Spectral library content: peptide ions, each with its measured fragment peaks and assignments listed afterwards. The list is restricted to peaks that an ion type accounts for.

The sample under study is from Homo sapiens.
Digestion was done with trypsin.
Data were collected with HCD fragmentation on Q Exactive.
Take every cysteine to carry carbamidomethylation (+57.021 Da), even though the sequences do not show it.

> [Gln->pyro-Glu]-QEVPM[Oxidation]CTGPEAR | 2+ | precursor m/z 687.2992
(517.723,1000) [y9++]
(175.119,869) [y1]
(790.353,428) [y7]
(485.724,319) [y9-CH4SO++]
(246.156,282) [y2]
(529.273,266) [y5]
(630.320,230) [y6]
(970.445,164) [y9-CH4SO]
(1034.434,130) [y9]
(112.087,129) [imm R-NH3]
(158.092,128) [y1-NH3]
(102.055,96) [imm E]
(472.255,94) [y4]
(623.263,93) [y11-NH3++]
(405.126,86) [internal-PM[Oxidation]C]
(101.071,77) [imm Q]
How sure: high

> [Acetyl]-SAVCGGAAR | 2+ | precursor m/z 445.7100
(591.266,1000) [y6]
(431.235,496) [y5]
(183.076,404) [b2-H2O]
(175.119,219) [y1]
(201.087,139) [b2]
(143.118,130) [internal-AV-CO]
(690.333,123) [y7]
(272.160,121) [a3]
(130.050,103) [b1]
(296.136,103) [y6++]
(300.156,94) [b3]
(133.043,84) [imm C(cam)]
(374.214,79) [y4]
(275.081,74) [internal-CGG]
(346.119,52) [internal-CGGA]
(229.130,51) [y2-NH3]
(287.624,44) [y6-NH3++]
(102.056,37) [a1]
(158.092,37) [y1-NH3]
(246.156,36) [y2]
(317.193,35) [y3]
(186.087,32) [internal-GGA]
(171.113,26) [internal-AV]
(112.087,25) [imm R-NH3]
(257.124,22) [internal-GGAA]
(357.187,18) [y4-NH3]
How sure: very high